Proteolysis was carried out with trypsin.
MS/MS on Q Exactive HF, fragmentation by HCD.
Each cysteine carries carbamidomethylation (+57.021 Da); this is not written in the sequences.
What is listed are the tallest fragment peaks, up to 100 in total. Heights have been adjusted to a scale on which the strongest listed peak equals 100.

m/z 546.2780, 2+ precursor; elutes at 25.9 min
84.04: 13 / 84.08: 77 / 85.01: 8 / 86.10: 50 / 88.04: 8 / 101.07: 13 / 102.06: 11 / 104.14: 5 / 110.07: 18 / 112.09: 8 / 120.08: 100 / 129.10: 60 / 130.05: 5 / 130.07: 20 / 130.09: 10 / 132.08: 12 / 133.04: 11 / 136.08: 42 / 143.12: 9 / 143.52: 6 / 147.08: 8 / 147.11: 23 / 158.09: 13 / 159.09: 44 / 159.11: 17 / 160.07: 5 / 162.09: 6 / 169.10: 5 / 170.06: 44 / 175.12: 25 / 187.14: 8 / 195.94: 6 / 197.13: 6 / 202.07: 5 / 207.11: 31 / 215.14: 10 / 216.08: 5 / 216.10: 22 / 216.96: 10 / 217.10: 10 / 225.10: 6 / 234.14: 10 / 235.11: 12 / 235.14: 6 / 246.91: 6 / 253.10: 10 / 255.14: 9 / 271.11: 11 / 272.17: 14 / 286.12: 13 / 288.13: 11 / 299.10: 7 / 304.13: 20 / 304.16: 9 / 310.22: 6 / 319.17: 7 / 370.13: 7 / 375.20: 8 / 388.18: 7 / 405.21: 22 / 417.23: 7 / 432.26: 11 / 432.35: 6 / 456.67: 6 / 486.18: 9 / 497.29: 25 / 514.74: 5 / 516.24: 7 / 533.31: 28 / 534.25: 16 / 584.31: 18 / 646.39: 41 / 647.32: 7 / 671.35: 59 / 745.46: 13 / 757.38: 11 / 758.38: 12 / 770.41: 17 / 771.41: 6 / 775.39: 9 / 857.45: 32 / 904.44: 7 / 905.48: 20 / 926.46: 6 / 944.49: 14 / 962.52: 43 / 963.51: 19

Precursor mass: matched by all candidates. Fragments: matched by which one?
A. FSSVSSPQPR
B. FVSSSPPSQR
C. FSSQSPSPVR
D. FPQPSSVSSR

A, peptide FSSVSSPQPR.

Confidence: confident, 99%
Labelled peaks: 84.04 -> immonium Q-NH3 | 101.07 -> immonium Q | 112.09 -> immonium R-NH3 | 120.08 -> immonium F | 158.09 -> y_1-NH3 | 175.12 -> y_1 | 207.11 -> a_2 | 217.10 -> b_2-H2O | 235.11 -> b_2 | 255.14 -> y_2-NH3 | 272.17 -> y_2 | 304.13 -> b_3-H2O | 497.29 -> y_4 | 584.31 -> y_5 | 671.35 -> y_6 | 770.41 -> y_7 | 857.45 -> y_8 | 926.46 -> y_9-H2O | 944.49 -> y_9
Probably mixed in: KGCVITISGR/2 at m/z 545.81, with 319.17 -> y_3 | 432.26 -> y_4 | 533.31 -> y_5 | 646.39 -> y_6 | 745.46 -> y_7